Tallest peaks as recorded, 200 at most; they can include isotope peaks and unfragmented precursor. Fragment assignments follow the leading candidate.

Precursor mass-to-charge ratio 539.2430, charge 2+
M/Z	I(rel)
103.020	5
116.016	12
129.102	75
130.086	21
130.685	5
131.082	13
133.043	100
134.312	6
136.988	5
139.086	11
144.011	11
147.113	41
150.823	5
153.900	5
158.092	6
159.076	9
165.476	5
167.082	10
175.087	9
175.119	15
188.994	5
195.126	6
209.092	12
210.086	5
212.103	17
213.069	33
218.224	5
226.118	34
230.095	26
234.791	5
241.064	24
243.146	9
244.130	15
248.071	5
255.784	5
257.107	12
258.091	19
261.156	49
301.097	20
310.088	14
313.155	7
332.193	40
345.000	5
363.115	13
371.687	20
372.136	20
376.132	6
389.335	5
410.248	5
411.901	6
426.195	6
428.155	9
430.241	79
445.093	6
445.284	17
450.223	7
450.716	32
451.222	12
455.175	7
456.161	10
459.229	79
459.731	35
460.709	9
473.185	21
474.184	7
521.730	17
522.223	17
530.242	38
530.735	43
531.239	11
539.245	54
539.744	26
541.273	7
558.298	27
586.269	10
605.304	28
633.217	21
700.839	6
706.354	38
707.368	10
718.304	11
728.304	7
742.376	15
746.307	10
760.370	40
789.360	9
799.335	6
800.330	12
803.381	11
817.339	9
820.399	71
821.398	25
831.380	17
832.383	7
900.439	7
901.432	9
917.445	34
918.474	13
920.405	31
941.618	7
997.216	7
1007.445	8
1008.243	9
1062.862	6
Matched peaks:
y1-H2O	129.102
y1-NH3	130.086
a1	133.043
y1	147.113
int(PN)	212.103
a2	230.095
y2-H2O	243.146
y2-NH3	244.130
b2	258.091
y2	261.156
y3	332.193
b3	372.136
int(NTC[Carbamidomethyl])	376.132
y4	445.284
y8-H2O++	450.223
y8-NH3++	450.716
y8-NH3++ isotope	451.222
b4-H2O	455.175
b4-NH3	456.161
y8++	459.229
y8++ isotope	459.731
b4	473.185
b4 isotope	474.184
parent-H2O++	530.242
parent-NH3++	530.735
parent-NH3++ isotope	531.239
parent++	539.245
parent++ isotope	539.744
int(PNTC[Carbamidomethyl]L)	586.269
y5	605.304
b5	633.217
y6	706.354
a6	718.304
b6	746.307
b7-H2O	799.335
y7-NH3	803.381
b7	817.339
y7	820.399
y7 isotope	821.398
y8-NH3	900.439
y8	917.445
Likeliest peptide: C[Carbamidomethyl]PNTC[Carbamidomethyl]LANK
Match confidence: very high
Other contenders: none
Mods: carbamidomethylation on C1 and carbamidomethylation on C5
Molecular formula: C42H72N14O15S2
Bond coverage: 8 of 8
From protein: Thyroid peroxidase (TPO, P07202)
Residues: 142-150
Neutral mass: 1076.471 Da
Order not fixed by the main ion series: none

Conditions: Sample origin: Homo sapiens. Protein digestion was performed with trypsin. Fragmentation type: HCD.